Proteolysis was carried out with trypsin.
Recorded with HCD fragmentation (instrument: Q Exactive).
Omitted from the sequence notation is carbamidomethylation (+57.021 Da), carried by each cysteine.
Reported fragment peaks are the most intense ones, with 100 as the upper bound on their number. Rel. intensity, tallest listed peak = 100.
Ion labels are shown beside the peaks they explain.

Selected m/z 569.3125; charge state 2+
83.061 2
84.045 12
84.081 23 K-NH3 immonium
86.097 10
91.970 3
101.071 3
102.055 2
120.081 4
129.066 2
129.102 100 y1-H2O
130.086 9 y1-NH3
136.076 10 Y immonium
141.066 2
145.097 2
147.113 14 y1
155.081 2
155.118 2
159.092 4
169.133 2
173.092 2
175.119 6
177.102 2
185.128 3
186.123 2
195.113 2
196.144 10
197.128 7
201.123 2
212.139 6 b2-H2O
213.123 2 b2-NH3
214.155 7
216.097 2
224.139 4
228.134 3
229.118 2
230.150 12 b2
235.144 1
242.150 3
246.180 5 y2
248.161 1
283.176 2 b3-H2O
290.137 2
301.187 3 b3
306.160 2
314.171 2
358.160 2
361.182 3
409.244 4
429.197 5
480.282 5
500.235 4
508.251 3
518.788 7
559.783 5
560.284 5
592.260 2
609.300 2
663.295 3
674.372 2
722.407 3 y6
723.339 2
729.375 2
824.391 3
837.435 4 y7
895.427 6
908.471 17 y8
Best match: KTADVDYVVK
Confidence: 80%
Alternatives: TKADVDYVVK, 15%
These differ by one swap of neighbours.
Precursor neutral mass: 1136.610 Da